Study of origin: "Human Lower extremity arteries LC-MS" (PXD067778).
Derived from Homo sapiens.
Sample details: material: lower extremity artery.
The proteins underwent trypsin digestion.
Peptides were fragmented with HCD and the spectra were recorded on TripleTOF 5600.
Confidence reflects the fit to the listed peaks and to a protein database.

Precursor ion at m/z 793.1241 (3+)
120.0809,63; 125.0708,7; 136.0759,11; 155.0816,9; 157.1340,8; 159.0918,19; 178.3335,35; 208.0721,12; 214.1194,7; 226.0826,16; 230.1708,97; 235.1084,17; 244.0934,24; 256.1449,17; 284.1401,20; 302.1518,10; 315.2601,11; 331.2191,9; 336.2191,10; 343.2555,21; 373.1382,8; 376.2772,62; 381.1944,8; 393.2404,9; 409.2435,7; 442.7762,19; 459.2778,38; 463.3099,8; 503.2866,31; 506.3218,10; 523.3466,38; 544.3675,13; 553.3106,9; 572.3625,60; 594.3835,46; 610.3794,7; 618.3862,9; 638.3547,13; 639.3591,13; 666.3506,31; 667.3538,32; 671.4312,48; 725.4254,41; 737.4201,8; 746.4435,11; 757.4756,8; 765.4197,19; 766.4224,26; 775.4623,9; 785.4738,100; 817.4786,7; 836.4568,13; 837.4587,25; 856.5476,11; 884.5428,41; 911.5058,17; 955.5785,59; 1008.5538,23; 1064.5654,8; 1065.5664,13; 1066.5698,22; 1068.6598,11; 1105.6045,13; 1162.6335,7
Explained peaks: 120.0809 immonium F | 155.0816 int GP | 159.0918 immonium W | 214.1194 int VN | 230.1708 cleaved tag | 256.1449 int PW-CO | 284.1401 int PW | 302.1518 int FGP | 331.2191 b1+ | 376.2772 y1+ | 381.1944 int PPW | 459.2778 b2+ | 506.3218 y2-NH3+ | 523.3466 y2+ | 544.3675 a3+ | 553.3106 y7++ | 572.3625 b3+ | 594.3835 y3+ | 671.4312 b4+ | 725.4254 y4+ | 757.4756 a5+ | 785.4738 b5+ | 856.5476 a6+ | 884.5428 b6+ | 911.5058 y5+ | 955.5785 b7+ | 1008.5538 y6+ | 1068.6598 b8+ | 1105.6045 y7+ | 1162.6335 y8+
Best candidate: [TMT6plex]-TQLVNVAIFGPPWMAFK[TMT6plex] [very high]
PTMs: a TMT 6/10/11-plex tag on the N-terminus and a TMT 6/10/11-plex tag on K17
Chemical formula: C109[13C]8H179N23[15N]2O25S
Calculated mass: 2376.3434 Da
Intensity explained: 64%
Bonds covered: 16 of 16
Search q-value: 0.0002
From protein: Cell surface glycoprotein MUC18 (MCAM, P43121)
Location: 420-436
Organism: Homo sapiens
Measured neutral mass: 2376.350 Da
Stretches of unproven order: none